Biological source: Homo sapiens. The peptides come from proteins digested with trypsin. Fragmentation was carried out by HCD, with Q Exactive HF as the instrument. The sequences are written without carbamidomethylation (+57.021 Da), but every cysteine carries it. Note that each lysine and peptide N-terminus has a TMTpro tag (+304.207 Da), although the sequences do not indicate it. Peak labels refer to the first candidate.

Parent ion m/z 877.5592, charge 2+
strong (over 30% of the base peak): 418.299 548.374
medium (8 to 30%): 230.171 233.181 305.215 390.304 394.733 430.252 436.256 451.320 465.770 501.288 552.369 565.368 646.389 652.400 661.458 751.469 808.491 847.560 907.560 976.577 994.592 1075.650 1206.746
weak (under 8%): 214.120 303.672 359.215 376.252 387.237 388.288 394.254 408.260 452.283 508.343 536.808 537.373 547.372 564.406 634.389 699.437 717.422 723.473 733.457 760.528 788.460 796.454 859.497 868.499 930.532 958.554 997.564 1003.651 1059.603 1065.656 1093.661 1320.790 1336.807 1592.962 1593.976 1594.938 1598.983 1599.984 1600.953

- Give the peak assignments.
  whole tag at 305.215, a1 at 390.304, b1 at 418.299, y1 at 451.320, a2 at 537.373, y2 at 548.374, b2 at 565.368, b3-H2O at 634.389, b3 at 652.400, y3 at 661.458, a4 at 723.473, b4-H2O at 733.457, b4 at 751.469, y4 at 760.528, b5 at 808.491, y5 at 847.560, b6 at 907.560, b7-H2O at 976.577, b7 at 994.592, y7 at 1003.651, b8-H2O at 1075.650, b8 at 1093.661, b9 at 1206.746, y10 at 1336.807

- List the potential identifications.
  - IFSVGVSVLPK [almost certain]

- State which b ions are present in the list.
  b1, b2, b3, b4, b5, b6, b7, b8 and b9.

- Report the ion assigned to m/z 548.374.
  Identity of m/z 548.374: y2 - the last 2 residues (PK), charge 1+.

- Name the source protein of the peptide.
  Protein KHNYN (KHNYN, O15037), residues 34 to 44.

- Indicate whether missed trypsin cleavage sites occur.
  Zero.